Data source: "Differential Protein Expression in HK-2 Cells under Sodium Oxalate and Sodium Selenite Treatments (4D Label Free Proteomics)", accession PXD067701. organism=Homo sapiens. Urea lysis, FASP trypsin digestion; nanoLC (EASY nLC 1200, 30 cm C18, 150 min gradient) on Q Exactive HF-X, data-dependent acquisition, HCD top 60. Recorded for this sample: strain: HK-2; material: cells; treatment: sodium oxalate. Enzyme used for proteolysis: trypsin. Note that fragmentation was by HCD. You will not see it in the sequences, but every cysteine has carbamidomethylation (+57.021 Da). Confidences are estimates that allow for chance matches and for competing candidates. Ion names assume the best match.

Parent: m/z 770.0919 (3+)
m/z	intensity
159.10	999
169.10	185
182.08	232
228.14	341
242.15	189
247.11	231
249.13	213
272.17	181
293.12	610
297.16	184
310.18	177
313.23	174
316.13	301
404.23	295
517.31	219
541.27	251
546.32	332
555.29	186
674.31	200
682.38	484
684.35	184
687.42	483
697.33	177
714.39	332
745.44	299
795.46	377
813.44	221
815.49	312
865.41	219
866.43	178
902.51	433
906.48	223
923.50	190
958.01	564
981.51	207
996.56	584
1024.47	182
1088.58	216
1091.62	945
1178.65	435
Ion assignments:
  310.18 y2 +YK
  682.38 y6
  795.46 y7 +L
  1091.62 y10 +PAQ
  546.32 y10++
  1178.65 y11 +S
  272.17 b3 +SAL
  714.39 b8
  902.51 y18-H2O++
  541.27 b6-NH3
  228.14 int AGV
  297.16 int PAQ
Peptide call: SALQSAGVVVSMSPAQLGTTIYK [90%]
Modified residues: none | Chemical formula: C101H170N26O33S | Monoisotopic mass: 2307.2144 Da | Error: +17.1 ppm | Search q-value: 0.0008 | Cleavage: one end was not made by the enzyme | Residues the ladder does not order: S1-L3, Q4-V8, V9-M12, P14-Q16, G18-I21, Y22-K23